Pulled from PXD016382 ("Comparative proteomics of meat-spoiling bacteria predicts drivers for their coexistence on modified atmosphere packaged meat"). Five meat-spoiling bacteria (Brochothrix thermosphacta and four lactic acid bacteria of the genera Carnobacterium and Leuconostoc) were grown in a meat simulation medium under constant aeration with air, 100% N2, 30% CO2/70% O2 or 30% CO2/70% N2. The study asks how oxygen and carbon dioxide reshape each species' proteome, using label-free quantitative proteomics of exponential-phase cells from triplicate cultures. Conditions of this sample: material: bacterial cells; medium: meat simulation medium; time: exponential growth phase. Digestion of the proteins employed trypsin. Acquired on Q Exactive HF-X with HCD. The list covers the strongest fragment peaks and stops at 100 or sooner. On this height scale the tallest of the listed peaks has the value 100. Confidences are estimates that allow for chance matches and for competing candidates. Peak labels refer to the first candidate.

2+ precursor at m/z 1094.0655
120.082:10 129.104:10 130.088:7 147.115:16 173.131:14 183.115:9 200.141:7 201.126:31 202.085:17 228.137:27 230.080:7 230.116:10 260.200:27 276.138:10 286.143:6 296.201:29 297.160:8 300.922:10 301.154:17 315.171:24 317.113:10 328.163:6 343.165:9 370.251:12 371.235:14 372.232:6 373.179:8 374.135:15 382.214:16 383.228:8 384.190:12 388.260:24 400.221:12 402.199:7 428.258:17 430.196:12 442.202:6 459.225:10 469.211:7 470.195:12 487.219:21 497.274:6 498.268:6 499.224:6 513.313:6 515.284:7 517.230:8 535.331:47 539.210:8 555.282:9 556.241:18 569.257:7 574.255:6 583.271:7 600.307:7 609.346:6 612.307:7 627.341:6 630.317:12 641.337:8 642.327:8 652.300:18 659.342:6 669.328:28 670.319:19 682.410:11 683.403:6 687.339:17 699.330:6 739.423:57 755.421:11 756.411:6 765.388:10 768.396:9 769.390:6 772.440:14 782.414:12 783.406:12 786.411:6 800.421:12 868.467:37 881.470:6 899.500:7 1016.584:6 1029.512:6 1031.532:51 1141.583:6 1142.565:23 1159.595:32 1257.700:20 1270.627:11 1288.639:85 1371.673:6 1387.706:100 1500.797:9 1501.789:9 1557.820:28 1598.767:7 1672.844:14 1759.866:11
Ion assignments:
  147.115 y1 +K
  260.200 y2 +L
  388.260 y3 +Q
  535.331 y4 +F
  739.423 y6 +GF
  868.467 y7 +E
  1031.532 y8 +Y
  1159.595 y9 +Q
  1288.639 y10 +E
  1387.706 y11 +V
  1500.797 y12 +I
  1557.820 y13 +G
  1672.844 y14 +D
  1759.866 y15 +S
  201.126 b2 +LS
  428.258 b4 +IN
  515.284 b5 +S
  630.317 b6 +D
  687.339 b7 +G
  800.421 b8 +I
  899.500 b9 +V
  129.104 y1-H2O
  130.088 y1-NH3
  370.251 y3-H2O
  371.235 y3-NH3
  1141.583 y9-H2O
  1142.565 y9-NH3
  1270.627 y10-H2O
  183.115 b2-H2O
  296.201 b3-H2O
  497.274 b5-H2O
  498.268 b5-NH3
  612.307 b6-H2O
  669.328 b7-H2O
  670.319 b7-NH3
  782.414 b8-H2O
  173.131 a2
  659.342 a7
  200.141 internal IN-CO
  202.085 internal NS
  228.137 internal IN
  276.138 internal FQ
  286.143 internal DGI
  297.160 internal SIN-H2O
  315.171 internal SIN
  317.113 internal NSD
  373.179 internal SDGI
  374.135 internal NSDG
  430.196 internal INSD
  120.082 imm. F
  1501.789 y12 isotope
ID: LSINSDGIVEQYEGFFQLK
Est. probability: 99%
Alternatives: none close
Modifications: none
Formula: C100H151N23O32
Monoisotopic mass: 2186.0895 Da
Cleavages seen: 15 of 18
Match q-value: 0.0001
Measured neutral mass: 2186.116 Da
Residues the ladder does not order: L1-S2, I3-N4, G14-F15